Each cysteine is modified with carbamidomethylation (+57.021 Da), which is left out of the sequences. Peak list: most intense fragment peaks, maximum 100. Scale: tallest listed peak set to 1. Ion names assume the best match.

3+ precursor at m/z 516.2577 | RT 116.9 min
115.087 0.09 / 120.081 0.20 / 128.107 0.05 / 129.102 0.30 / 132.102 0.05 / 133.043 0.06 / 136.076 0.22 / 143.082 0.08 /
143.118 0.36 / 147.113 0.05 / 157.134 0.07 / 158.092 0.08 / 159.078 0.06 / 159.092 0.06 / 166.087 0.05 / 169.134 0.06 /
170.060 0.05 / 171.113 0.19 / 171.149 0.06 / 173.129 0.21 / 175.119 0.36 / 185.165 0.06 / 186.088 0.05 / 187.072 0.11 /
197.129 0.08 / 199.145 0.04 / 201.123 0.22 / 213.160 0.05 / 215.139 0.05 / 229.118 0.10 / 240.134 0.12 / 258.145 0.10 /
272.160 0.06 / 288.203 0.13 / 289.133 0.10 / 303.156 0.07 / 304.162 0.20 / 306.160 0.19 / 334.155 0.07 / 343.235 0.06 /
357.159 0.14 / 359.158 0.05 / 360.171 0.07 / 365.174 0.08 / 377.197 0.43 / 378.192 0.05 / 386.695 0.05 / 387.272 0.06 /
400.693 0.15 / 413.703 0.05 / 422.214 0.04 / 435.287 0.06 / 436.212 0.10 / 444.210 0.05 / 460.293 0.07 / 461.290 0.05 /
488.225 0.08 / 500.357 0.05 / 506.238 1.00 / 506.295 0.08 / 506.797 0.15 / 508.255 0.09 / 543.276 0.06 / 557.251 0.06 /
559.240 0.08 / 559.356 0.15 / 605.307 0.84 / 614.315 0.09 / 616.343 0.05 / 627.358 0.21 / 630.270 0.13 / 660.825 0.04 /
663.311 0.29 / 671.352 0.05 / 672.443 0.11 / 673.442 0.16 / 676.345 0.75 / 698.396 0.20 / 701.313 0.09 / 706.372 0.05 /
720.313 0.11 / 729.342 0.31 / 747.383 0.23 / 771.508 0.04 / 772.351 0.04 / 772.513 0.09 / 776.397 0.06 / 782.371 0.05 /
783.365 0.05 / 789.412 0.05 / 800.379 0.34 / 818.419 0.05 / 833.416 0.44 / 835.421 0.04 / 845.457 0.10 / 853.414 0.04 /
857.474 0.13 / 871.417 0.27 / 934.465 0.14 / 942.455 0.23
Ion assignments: y1 +R 175.12, y2 +M 306.16, y3 +A 377.20, y4 +E 506.24, y5 +V 605.31, y5++ 303.16, y6 +A 676.35, y7 +A 747.38, y8 +A 818.42, b2 +GL 171.11, b5 +KN[+0.9840]E 543.28, b6 +A 614.32, b7 +D 729.34, b7++ 365.17, b8 +A 800.38, b8++ 400.69, b9 +A 871.42, b9++ 436.21, b10 +A 942.46, y1-NH3 158.09, y2-NH3 289.13, y3-NH3 360.17, y4-H2O 488.23, b8-H2O 782.37, a2 143.12, int. AA-CO 115.09, int. AA 143.08, int. AD-CO 159.08, int. AD 187.07, int. VE-CO 201.12, int. VE 229.12, int. KN[+0.9840]EA 444.21
First choice: GLKN[+0.9840]EADAAAVEAMR, 0.95
Calculated monoisotopic mass: 1545.7457 Da
Intensity explained: 52%
Cleavages seen: 11 of 14
Neutral mass: 1545.751 Da
Stretches of unproven order: G1-L2, K3-E5

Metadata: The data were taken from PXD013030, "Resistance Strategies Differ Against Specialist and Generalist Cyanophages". Experimental condition: organism: Synechococcus; treatment: cyanophage infection. Digestion was done with trypsin. How were the spectra acquired? On Q Exactive, using HCD.